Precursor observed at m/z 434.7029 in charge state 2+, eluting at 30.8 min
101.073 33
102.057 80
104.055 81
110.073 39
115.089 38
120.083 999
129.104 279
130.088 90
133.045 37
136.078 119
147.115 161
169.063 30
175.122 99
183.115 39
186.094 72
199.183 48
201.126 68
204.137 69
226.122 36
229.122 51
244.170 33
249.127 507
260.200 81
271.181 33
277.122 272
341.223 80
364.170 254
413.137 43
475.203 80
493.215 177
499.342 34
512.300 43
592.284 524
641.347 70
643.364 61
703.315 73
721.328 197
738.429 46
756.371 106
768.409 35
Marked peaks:
m/z 147.115: y1
m/z 204.137: y2
m/z 364.170: y3
m/z 493.215: y4
m/z 592.284: y5
m/z 721.328: y6
m/z 277.122: b2
m/z 129.104: y1-H2O
m/z 130.088: y1-NH3
m/z 475.203: y4-H2O
m/z 703.315: y6-H2O
m/z 249.127: a2
m/z 201.126: int(EV-CO)
m/z 229.122: int(EV)
m/z 102.057: immonium E
m/z 120.083: immonium F
m/z 133.045: immonium C(cam)
Sequences that fit:
1) FEVEC[+57.0215]GK (99%)
Calculated mass: 867.3797 Da; Mass error: +13.3 ppm; Matched intensity: 75%; Backbone bonds with an ion: 6 of 6; Source protein: tRNA pseudouridine synthase B (truB, A0AAW9K0R4); Protein positions: 169-175; Order taken from the database: none

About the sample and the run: Conditions of this sample: material: bacterial cells; medium: meat simulation medium; time: exponential growth phase. Enzyme: trypsin. Precursors were fragmented using HCD; instrument: Q Exactive HF-X.